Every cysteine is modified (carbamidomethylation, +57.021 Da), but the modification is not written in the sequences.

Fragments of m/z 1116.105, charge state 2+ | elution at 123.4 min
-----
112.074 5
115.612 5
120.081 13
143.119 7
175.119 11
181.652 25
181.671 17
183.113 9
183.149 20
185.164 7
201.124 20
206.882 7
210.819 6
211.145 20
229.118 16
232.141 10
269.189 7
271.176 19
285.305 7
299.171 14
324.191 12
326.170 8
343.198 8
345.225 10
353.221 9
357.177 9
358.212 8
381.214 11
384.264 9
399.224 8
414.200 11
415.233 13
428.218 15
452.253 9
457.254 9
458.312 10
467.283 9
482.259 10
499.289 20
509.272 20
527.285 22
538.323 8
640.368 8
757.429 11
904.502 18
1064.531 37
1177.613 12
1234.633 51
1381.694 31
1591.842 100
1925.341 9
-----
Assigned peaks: y1 (175.119) | y2 (232.141) | y3 (345.225) | y4 (458.312) | y7 (757.429) | y8 (904.502) | y9 (1064.531) | y10 (1177.613) | y11 (1234.633) | y12 (1381.694) | y14 (1591.842) | b2 (229.118) | b4 (399.224) | b6 (527.285) | b7 (640.368) | b3-H2O (324.191) | b4-H2O (381.214) | b5-H2O (452.253) | b6-H2O (509.272) | a2 (201.124) | a6 (499.289) | int IP-CO (183.149) | int IP (211.145) | int LGAG (299.171) | int PLF (358.212) | int PLFG (415.233) | imm F (120.081)
Call: EVLGAGIPLFGICFGNQILGR - firm, 99%
Mods: only the fixed ones
Theoretical neutral mass: 2230.1932 Da
Explained intensity: 70%
Bonds covered: 14 of 20
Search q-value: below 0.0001
Protein match: Carbamoyl phosphate synthase small chain (carA, P9WPK5)
Precursor neutral mass: 2230.195 Da

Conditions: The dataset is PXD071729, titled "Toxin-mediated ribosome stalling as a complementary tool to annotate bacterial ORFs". Organism: Mycobacterium tuberculosis H37Rv. The digesting enzyme was trypsin. MS used: Orbitrap Eclipse.